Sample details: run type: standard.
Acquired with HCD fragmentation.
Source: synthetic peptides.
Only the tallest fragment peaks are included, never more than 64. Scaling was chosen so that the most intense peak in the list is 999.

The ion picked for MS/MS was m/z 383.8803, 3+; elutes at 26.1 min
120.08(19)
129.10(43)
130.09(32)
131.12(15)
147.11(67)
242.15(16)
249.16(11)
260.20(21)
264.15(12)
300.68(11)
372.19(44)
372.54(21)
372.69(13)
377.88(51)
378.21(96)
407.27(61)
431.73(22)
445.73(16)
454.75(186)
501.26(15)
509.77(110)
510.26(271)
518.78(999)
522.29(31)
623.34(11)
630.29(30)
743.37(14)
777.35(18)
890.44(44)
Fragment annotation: 147.11: y1+ +K; 260.20: y2+ +L; 407.27: y3+ +F; 522.29: y4+ +D; 623.34: y5+ +T; 454.75: y7++ +RE; 518.78: y8++ +Q; 242.15: b2+ +IQ; 264.15: b4++ +RE; 743.37: b6+ +TD; 890.44: b7+ +F; 129.10: y1-H2O+; 130.09: y1-NH3+; 509.77: y8-H2O++; 510.26: b4-NH3+; 377.88: precursor-H2O+++; 378.21: precursor-NH3+++; 120.08: immonium F
Top candidate: IQRETDFLK
How sure: very high
Modifications: none; Chemical formula: C51H84N14O16; Mass error: +0.1 ppm; Observed mass: 1148.619 Da